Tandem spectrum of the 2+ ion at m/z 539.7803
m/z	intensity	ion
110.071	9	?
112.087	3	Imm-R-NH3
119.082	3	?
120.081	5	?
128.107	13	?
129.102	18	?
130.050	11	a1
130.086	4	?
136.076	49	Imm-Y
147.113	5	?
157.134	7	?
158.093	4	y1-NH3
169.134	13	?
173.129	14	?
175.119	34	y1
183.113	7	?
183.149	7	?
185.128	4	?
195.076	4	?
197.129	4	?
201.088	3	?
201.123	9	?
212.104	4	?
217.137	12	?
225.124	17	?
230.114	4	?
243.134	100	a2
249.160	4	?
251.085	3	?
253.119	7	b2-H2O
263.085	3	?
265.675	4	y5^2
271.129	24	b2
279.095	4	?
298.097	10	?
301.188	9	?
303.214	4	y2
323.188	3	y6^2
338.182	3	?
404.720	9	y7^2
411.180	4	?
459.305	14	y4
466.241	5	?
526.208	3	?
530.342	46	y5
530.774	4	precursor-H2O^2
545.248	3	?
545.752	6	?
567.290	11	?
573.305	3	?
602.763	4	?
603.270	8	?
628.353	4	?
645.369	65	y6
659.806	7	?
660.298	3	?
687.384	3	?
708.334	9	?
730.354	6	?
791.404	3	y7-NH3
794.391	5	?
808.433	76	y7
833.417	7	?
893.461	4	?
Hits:
1. [Acetyl]-DLYDAGVKR (70%)

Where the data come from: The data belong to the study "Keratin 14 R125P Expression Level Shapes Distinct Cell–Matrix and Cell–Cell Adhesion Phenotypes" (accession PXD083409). Sample source (organism): Homo sapiens. Sample conditions: material: integrin adhesion complexes from keratinocytes; time: 72 h culture; extract: DTBP-crosslinked integrin adhesion complex isolation, in-gel trypsin digestion. Digest: trypsin. Acquisition instrument: Q Exactive HF.